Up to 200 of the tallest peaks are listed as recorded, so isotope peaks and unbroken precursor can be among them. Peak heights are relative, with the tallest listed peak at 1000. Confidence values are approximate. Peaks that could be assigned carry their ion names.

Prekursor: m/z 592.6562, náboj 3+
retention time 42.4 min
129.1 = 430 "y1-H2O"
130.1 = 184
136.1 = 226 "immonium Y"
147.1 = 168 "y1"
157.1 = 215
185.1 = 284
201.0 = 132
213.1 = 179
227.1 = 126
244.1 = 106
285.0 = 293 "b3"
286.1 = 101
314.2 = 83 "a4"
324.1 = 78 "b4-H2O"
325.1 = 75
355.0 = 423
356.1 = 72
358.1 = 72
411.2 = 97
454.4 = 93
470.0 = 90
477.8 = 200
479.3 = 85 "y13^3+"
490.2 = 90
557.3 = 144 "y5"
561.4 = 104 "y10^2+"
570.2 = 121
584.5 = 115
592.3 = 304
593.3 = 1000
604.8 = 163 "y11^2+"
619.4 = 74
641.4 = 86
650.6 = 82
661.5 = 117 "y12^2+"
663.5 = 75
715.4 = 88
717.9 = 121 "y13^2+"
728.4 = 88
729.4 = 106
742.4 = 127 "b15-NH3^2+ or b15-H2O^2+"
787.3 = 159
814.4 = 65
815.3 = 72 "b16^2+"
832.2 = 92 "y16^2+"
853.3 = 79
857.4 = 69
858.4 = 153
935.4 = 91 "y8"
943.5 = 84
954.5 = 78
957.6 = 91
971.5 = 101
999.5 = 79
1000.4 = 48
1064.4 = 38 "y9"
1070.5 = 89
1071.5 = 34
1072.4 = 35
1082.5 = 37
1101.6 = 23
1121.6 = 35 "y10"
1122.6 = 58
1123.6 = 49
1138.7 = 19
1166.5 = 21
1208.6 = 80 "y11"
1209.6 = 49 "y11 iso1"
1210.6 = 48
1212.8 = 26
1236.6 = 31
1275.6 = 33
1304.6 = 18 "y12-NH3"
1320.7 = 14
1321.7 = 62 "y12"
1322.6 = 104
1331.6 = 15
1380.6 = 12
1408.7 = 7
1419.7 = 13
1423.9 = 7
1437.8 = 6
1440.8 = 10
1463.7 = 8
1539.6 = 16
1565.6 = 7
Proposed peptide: LGNGLLSGEYSKPALEK
Confidence in the match: 0.99
Runners-up: none found
Modified residues: none | Formula: C79H130N20O26 | Calculated monoisotopic mass: 1774.9465 Da | Error: +0.1 ppm | Matched intensity: 29% | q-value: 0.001 | Measured neutral mass: 1774.947 Da | Residues the ladder does not order: G2-N3, Y10-K12, P13-E16

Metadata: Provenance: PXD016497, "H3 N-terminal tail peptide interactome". Sample organism: Xenopus laevis. Sample details: material: egg extract; extract: biotinylated H3.3 N-terminal tail peptide pull-down, streptavidin beads. Proteins were digested with trypsin. Fragmentation by HCD; spectra measured on Orbitrap Fusion. Fragment masses are of low resolution, good to about 0.5 m/z.